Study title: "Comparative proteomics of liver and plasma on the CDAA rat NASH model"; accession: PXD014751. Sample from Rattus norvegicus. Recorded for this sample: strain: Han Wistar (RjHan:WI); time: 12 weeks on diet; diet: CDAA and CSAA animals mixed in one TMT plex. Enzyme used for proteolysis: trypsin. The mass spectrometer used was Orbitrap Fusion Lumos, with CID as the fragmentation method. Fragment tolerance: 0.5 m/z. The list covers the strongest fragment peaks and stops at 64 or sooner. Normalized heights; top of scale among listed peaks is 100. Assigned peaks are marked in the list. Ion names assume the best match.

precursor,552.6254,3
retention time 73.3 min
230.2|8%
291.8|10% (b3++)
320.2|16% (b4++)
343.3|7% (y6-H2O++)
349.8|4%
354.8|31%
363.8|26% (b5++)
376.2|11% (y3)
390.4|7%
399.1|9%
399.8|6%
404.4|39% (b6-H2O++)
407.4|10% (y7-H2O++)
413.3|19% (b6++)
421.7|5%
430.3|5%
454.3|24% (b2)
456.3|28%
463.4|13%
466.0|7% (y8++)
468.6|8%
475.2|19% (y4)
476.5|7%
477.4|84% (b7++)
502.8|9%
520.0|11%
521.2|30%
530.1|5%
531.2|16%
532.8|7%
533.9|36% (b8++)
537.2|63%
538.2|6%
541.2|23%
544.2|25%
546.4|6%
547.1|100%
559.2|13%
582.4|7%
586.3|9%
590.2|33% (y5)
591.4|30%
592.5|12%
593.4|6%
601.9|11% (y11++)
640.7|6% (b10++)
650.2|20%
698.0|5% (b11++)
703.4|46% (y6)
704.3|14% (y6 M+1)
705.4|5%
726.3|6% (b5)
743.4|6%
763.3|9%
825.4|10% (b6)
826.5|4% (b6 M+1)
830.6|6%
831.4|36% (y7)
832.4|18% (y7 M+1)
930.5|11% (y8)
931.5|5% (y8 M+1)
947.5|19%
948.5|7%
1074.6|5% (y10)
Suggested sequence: [TMT6plex]-SHQGSVQLDVNSR
Confidence: 0.99
Competing matches: none close
Elemental formula: C65[13C]4H115N22[15N]O24; Calculated mass: 1654.8590 Da; Precursor mass error: -2.8 ppm; Matched intensity: 47%; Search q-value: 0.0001